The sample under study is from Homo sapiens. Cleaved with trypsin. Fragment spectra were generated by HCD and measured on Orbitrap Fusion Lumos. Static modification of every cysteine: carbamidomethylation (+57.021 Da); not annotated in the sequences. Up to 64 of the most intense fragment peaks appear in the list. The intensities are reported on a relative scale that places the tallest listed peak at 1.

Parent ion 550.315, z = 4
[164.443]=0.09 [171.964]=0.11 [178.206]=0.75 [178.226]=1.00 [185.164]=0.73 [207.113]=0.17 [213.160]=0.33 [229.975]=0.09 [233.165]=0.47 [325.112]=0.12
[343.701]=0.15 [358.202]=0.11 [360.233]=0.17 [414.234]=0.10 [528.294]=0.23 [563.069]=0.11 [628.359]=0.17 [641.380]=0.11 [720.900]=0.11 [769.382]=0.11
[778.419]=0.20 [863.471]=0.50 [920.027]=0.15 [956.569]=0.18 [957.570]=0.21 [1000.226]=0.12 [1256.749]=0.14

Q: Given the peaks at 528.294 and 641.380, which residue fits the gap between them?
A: With a residue mass of 113.084, leucine or isoleucine (L/I) matches the gap of 113.086.

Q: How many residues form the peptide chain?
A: 19 amino acid residues.

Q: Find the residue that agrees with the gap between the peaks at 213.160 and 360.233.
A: Measured gap 147.073 versus residue mass 147.068: a match to phenylalanine (F).

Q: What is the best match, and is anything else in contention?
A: LVFLGLDNAGK[+114.0429]TTLLHMLK [0.99]

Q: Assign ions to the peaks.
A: a2 at 185.164, b2 at 213.160, b3 at 360.233, y4 at 528.294, y10++ at 628.359, y5 at 641.380, y12++ at 720.900, y13++ at 778.419, y15++ at 863.471, y16++ at 920.027, y8 at 956.569, y8 isotope at 957.570